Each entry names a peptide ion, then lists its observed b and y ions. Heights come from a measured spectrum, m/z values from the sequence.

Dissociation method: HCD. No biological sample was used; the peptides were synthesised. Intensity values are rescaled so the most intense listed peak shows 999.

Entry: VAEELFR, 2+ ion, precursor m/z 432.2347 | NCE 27
(693.36, 999) y5
(764.39, 819) y6
(171.11, 350) b2
(564.31, 280) y4
(435.27, 150) y3
(322.19, 110) y2
(175.12, 70) y1
(300.16, 30) b3
(382.70, 10) y6^2
(429.20, 10) b4

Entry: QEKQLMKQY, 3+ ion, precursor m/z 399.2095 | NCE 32
(182.08, 999) y1
(386.20, 619) b3
(438.23, 579) y3
(104.05, 569) imm M
(310.14, 410) y2
(569.28, 300) y4
(443.74, 140) b7^2
(514.26, 130) b4
(258.11, 80) b2
(758.39, 60) b6
(682.36, 50) y5

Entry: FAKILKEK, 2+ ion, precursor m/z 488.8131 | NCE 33
(630.42, 999) y5
(758.51, 769) y6
(517.33, 689) y4
(147.11, 619) y1
(379.76, 549) y6^2
(460.29, 519) b4
(415.28, 480) y7^2
(404.25, 360) y3
(276.16, 340) y2
(829.55, 300) y7
(219.11, 270) b2
(347.21, 160) b3
(573.38, 160) b5
(701.47, 30) b6

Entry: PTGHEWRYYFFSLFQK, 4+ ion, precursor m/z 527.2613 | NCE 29
(669.31, 999) b10^2
(595.77, 629) b9^2
(622.36, 599) y5
(422.24, 360) y3
(535.32, 270) y4
(742.84, 220) b11^2
(786.36, 190) b12^2
(397.52, 150) b9^3
(769.42, 150) y6
(514.24, 120) b8^2
(446.54, 90) b10^3
(147.11, 80) y1
(275.17, 80) y2
(268.17, 40) y4^2
(385.22, 40) y6^2
(792.90, 40) y11^2
(311.68, 30) y5^2
(393.19, 30) b4
(432.71, 30) b7^2
(524.57, 30) b12^3
(617.64, 30) y13^3
(842.90, 30) b13^2
(857.42, 30) y12^2
(1190.54, 30) b9
(197.10, 20) b4^2
(211.62, 20) y3^2
(636.65, 20) y14^3
(916.49, 20) y7
(1337.61, 20) b10
(199.11, 10) b2
(261.62, 10) b5^2
(343.16, 10) b8^3
(495.56, 10) b11^3
(522.23, 10) b5
(1027.47, 10) b8

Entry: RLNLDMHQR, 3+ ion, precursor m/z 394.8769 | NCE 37
(612.35, 999) b5
(384.24, 949) b3
(175.12, 909) y1
(303.18, 819) y2
(440.24, 779) y3
(220.62, 529) y3^2
(571.28, 270) y4
(270.19, 240) b2
(497.32, 240) b4
(686.30, 140) y5
(743.39, 40) b6
(343.66, 20) y5^2

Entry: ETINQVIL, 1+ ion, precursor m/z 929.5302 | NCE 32
(586.28, 999) b5
(685.35, 602) b6
(458.22, 541) b4
(231.10, 313) b2
(344.18, 253) b3
(798.44, 108) b7

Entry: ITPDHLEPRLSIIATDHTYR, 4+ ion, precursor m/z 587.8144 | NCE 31
(712.04, 999) y18^3
(514.95, 632) y13^3
(641.35, 597) y16^3
(215.14, 356) b2
(175.12, 264) y1
(771.92, 253) y13^2
(679.69, 241) y17^3
(576.29, 218) y4
(288.65, 161) y4^2
(439.23, 149) y3
(595.66, 149) y15^3
(892.99, 138) y15^2
(745.72, 115) y19^3
(836.44, 115) y14^2
(863.40, 103) y7
(396.69, 80) y6^2
(792.36, 69) y6
(961.52, 69) y16^2
(338.18, 46) y2
(346.16, 46) y5^2
(432.20, 46) y7^2
(557.97, 46) y14^3
(564.28, 46) b5
(312.19, 34) b3
(488.75, 34) y8^2
(976.48, 34) y8
(630.34, 23) b11^2
(677.36, 23) b6
(806.40, 23) b7
(1019.03, 23) y17^2

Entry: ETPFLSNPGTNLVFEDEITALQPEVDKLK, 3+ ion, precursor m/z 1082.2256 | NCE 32
(828.48, 999) y7
(1228.65, 819) y22^2
(1241.71, 348) y11
(1140.66, 314) y10
(1069.63, 247) y9
(956.54, 157) y8
(1329.19, 135) y24^2
(388.29, 123) y3
(1874.97, 123) y16
(1285.67, 112) y23^2
(503.32, 101) y4
(588.30, 101) b5
(475.22, 90) b4
(1354.79, 90) y12
(602.39, 79) y5
(937.99, 79) y16^2
(231.10, 67) b2
(789.38, 67) b7
(1598.86, 67) y14
(621.36, 56) y11^2
(1385.73, 56) y25^2
(1483.84, 56) y13
(260.20, 45) y2
(1727.91, 45) y15
(147.11, 34) y1
(675.33, 34) b6
(987.53, 34) y17^2
(1101.09, 34) y19^2
(1271.63, 34) b12
(1370.70, 34) b13
(1507.79, 34) y27^2
(1974.04, 34) y17
(328.15, 22) b3
(414.74, 22) y7^2
(731.43, 22) y6
(742.42, 22) y13^2
(1044.07, 22) y18^2
(1151.61, 22) y20^2
(677.90, 11) y12^2
(864.46, 11) y15^2
(1459.26, 11) y26^2
(1517.76, 11) b14